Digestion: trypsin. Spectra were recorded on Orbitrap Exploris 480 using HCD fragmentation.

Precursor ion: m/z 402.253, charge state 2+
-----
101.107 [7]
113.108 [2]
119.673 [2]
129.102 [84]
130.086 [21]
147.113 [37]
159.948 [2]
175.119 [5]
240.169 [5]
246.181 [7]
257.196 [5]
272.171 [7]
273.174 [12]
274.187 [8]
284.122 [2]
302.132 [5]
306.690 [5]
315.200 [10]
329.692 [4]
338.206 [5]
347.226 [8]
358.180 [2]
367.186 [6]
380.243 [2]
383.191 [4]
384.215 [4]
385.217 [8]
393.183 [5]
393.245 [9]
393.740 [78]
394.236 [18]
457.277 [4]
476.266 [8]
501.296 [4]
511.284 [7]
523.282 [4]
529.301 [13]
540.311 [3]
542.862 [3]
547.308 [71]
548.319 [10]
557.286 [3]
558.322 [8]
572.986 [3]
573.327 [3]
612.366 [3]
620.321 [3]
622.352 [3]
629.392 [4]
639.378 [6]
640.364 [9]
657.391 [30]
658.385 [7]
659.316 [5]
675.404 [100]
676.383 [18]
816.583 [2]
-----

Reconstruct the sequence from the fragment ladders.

With a charge of 2+, the precursor at m/z 402.253 amounts to 802.491 Da as a neutral molecule.

The y series goes from the C-terminus, and its starting value is water plus a proton (19.018):
y1 147.113: +128.095 = K
y2 246.181: +99.068 = V
y3 347.226: +101.045 = T
y4 476.266: +129.040 = E
y5 547.308: +71.042 = A
y6 675.404: +128.096 = K
Final y -> MH+: 128.09 = K

b ions, from the N-terminus, starting at a proton (1.007):
b2 257.196: +256.189 = maybe K + K
b4 457.277: +200.081 = maybe A + E, or C + P; order not shown
b5 558.322: +101.045 = T
b6 657.391: +99.069 = V
From the last b ion to the whole peptide (MH+, less water): 128.10 = K

Spectrum assigned to KKAETVK (calc. 802.491 Da).

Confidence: 99%
Ions assigned: 101.11 = a1, 129.10 = y1-H2O, 130.09 = y1-NH3, 147.11 = y1, 240.17 = b2-NH3, 246.18 = y2, 257.20 = b2, 284.12 = AET-H2O internal, 302.13 = AET internal, 329.69 = y6-NH3++, 338.21 = y6++, 347.23 = y3, 393.25 = precursor-H2O++, 393.74 = precursor-NH3++, 457.28 = b4, 476.27 = y4, 529.30 = y5-H2O, 540.31 = b5-H2O, 547.31 = y5, 558.32 = b5, 639.38 = b6-H2O, 640.36 = b6-NH3, 657.39 = b6, 658.39 = y6-NH3, 675.40 = y6